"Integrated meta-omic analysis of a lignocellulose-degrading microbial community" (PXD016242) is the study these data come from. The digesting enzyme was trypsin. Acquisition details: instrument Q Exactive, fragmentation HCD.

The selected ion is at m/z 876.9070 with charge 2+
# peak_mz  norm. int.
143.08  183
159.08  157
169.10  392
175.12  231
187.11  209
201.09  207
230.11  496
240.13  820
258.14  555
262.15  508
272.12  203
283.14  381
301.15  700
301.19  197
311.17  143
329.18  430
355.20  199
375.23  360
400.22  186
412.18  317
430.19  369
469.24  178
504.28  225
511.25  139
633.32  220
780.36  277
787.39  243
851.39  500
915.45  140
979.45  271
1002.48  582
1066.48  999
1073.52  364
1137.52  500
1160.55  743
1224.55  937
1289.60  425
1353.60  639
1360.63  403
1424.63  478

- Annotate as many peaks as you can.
  175.12 = y1 | 262.15 = y2 | 375.23 = y3 | 504.28 = y4 | 633.32 = y5 | 780.36 = y6 | 851.39 = y7 | 979.45 = y8 | 1066.48 = y9 | 1137.52 = y10 | 1224.55 = y11 | 1353.60 = y12 | 1424.63 = y13 | 187.11 = b2 | 258.14 = b3 | 329.18 = b4 | 400.22 = b5 | 787.39 = y7-64 | 915.45 = y8-64 | 1002.48 = y9-64 | 1073.52 = y10-64 | 1160.55 = y11-64 | 1289.60 = y12-64 | 1360.63 = y13-64 | 169.10 = b2-18 | 240.13 = b3-18 | 311.17 = b4-18 | 511.25 = b6-18 | 301.19 = a4 | 143.08 = internal-AA | 159.08 = internal-SA | 201.09 = internal-AE | 230.11 = internal-SAA | 272.12 = internal-AAE | 301.15 = internal-SAAA

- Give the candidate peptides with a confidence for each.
  * VSAAAESASQAM[+15.9949]EEISR | 99%

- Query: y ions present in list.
  y1, y2, y3, y4, y5, y6, y7, y8, y9, y10, y11, y12 and y13.

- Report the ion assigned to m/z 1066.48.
  The signal at m/z 1066.48 is annotated y9: the last 9 residues (SQAMEEISR), charge 1+.

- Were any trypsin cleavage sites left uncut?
  None.